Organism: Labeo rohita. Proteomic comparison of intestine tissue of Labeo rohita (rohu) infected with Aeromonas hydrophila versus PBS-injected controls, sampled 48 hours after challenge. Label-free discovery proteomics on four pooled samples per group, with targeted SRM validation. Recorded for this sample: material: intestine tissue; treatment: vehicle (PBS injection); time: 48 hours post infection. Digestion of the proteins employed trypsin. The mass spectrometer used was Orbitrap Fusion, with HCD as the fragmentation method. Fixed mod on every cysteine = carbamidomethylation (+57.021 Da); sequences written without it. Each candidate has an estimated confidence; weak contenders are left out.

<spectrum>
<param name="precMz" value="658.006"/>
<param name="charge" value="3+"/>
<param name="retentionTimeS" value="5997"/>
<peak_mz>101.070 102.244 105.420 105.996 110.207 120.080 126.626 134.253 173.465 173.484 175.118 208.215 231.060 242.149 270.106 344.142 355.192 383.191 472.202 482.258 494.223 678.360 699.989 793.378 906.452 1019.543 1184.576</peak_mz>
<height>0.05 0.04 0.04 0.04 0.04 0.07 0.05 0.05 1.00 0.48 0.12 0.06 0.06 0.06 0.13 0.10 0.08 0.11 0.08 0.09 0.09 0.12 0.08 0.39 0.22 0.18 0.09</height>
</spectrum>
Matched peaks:
y(1) 175.12
y(5) 678.36
y(6) 793.38
y(7) 906.45
y(8) 1019.54
b(2) 231.06
b(3) 344.14
b(4) 472.20
PGD internal 270.11
PGDI internal 383.19
PGDIV internal 482.26
Q immonium 101.07
F immonium 120.08
Likeliest peptide: DDIQPGDIVLIDQFIDR (very strong)
Mods: none
Formula: C87H138N22O30
Calculated monoisotopic mass: 1970.9949 Da
Intensity explained: 44%
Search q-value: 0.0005
Residues whose order the peaks leave open: P5-V9, Q13-D16